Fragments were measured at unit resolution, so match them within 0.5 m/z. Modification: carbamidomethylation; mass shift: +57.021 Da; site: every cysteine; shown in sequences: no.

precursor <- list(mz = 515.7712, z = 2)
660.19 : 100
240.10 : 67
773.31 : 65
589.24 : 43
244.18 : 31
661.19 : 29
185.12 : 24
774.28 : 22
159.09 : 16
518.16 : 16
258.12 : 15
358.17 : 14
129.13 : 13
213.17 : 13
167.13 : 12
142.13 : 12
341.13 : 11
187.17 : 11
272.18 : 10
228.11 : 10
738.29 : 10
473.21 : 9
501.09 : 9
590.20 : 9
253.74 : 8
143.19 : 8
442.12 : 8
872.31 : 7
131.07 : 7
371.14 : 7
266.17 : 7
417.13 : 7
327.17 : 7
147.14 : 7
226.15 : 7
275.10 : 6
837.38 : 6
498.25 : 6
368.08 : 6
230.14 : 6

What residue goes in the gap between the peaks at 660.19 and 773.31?
The peaks are 113.12 apart, matching leucine or isoleucine (L/I) with residue mass 113.08.

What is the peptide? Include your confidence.
#1 ASVLAACNPK, probability 0.99

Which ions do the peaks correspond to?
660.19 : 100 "y6"
240.10 : 67 "b3-H2O"
773.31 : 65 "y7"
589.24 : 43 "y5"
244.18 : 31 "y2"
661.19 : 29 "y6 iso1"
185.12 : 24 "none"
774.28 : 22 "y7 iso1"
159.09 : 16 "b2"
518.16 : 16 "y4"
258.12 : 15 "b3"
358.17 : 14 "y3"
129.13 : 13 "y1-H2O"
213.17 : 13 "none"
167.13 : 12 "none"
142.13 : 12 "none"
341.13 : 11 "y3-NH3"
187.17 : 11 "none"
272.18 : 10 "none"
228.11 : 10 "none"
738.29 : 10 "none"
473.21 : 9 "none"
501.09 : 9 "y4-NH3"
590.20 : 9 "y5 iso1"
253.74 : 8 "none"
143.19 : 8 "none"
442.12 : 8 "b5"
872.31 : 7 "y8"
131.07 : 7 "a2"
371.14 : 7 "b4"
266.17 : 7 "none"
417.13 : 7 "none"
327.17 : 7 "none"
147.14 : 7 "y1"
226.15 : 7 "y2-H2O"
275.10 : 6 "none"
837.38 : 6 "none"
498.25 : 6 "none"
368.08 : 6 "none"
230.14 : 6 "a3"

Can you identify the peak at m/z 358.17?
The ion y3 accounts for m/z 358.17: the last 3 residues (NPK), charge 1+.

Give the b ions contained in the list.
b2, b3, b4 and b5.